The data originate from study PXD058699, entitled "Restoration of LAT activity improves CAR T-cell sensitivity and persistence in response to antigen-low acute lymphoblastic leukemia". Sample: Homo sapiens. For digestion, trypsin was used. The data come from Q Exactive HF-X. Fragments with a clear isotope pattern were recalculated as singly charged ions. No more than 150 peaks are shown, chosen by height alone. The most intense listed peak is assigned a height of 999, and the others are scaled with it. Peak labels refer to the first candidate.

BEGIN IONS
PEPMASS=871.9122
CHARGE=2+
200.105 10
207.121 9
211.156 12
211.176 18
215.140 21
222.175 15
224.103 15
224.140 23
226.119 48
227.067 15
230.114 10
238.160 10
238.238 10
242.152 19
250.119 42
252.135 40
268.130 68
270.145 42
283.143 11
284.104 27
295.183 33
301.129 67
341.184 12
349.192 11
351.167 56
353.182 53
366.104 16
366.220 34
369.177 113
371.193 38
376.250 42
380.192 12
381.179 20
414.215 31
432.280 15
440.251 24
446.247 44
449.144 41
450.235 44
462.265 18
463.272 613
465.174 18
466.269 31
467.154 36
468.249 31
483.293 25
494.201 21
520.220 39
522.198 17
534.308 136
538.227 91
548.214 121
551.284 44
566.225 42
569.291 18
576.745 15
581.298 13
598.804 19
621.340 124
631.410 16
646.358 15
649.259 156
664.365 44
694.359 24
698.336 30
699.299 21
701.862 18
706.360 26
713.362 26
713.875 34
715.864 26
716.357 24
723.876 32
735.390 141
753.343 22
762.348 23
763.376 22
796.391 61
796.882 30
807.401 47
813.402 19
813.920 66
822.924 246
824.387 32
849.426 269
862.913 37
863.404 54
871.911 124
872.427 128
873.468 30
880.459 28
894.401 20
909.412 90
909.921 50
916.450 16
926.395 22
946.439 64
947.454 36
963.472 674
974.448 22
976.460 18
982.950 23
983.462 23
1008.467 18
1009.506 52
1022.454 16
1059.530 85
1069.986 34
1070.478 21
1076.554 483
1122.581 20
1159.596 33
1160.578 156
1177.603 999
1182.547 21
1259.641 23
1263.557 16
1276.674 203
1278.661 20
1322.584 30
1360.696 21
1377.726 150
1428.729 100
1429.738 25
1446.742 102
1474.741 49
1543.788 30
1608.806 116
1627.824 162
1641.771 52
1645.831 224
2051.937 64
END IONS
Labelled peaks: 295.183 y2 | 366.220 y3 | 463.272 y4 | 534.308 y5 | 621.340 y6 | 735.390 y7 | 849.426 y8 | 963.472 y9 | 1076.554 y10 | 1177.603 y11 | 1276.674 y12 | 1377.726 y13 | 1641.771 y15 | 366.104 b3 | 467.154 b4 | 566.225 b5 | 894.401 b8 | 349.192 y3-NH3 | 446.247 y4-NH3 | 946.439 y9-NH3 | 1059.530 y10-NH3 | 1159.596 y11-H2O | 1160.578 y11-NH3 | 1259.641 y12-NH3 | 1360.696 y13-NH3 | 1446.742 y14-H3PO4 | 723.876 y14-H3PO4(2+) | 1543.788 y15-H3PO4 | 268.130 b3-H3PO4 | 369.177 b4-H3PO4 | 449.144 b4-H2O | 468.249 b5-H3PO4 | 548.214 b5-H2O | 569.291 b6-H3PO4 | 649.259 b6-H2O | 762.348 b7-H2O | 538.227 a5 | 822.924 parent-H3PO4(2+) | 862.913 parent-H2O(2+) | 863.404 parent-NH3(2+) | 871.911 parent(2+) | 215.140 int TL | 283.143 int PAN | 465.174 int PS(ph)TV
Best hit: TPS(ph)TVTLNNNSAPANR(+6)
Certainty: medium, 75%
Not ruled out: T(ph)PSTVTLNNNSAPANR(+6), very low, 25%
Precursor neutral mass: 1741.810 Da